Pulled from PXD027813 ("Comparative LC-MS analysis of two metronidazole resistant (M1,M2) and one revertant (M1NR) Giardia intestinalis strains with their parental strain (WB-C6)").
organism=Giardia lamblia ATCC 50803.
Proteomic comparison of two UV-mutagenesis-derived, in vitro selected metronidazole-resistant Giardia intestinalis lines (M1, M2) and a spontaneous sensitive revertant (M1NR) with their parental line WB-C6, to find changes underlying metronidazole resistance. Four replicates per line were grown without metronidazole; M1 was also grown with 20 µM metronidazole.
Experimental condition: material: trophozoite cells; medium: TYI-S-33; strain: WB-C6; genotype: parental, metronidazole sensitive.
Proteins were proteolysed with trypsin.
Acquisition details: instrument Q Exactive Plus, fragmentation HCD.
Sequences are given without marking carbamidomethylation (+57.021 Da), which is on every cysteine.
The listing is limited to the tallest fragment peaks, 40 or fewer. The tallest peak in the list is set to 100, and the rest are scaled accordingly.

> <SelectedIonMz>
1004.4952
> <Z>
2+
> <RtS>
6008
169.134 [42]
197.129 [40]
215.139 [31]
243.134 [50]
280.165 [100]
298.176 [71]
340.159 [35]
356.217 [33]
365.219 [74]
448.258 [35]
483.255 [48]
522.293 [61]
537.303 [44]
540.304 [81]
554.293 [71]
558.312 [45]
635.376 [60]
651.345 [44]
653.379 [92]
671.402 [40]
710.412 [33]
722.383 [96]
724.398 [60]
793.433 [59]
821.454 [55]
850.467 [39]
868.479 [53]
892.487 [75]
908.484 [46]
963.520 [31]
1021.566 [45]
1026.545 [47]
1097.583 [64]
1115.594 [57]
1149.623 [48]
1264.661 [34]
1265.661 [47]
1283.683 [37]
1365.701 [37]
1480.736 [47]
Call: LGEDLDTDGALYTDILAGR (0.90)
PTMs: none; Elemental formula: C86H138N22O33; Theoretical neutral mass: 2006.9797 Da; Mass error: -1.9 ppm; Cleavages seen: 6 of 18; Measured neutral mass: 2006.976 Da
Explained peaks:
y8	908.484
y9	1021.566
y11	1149.623
y12	1264.661
y12 isotope	1265.661
y13	1365.701
y14	1480.736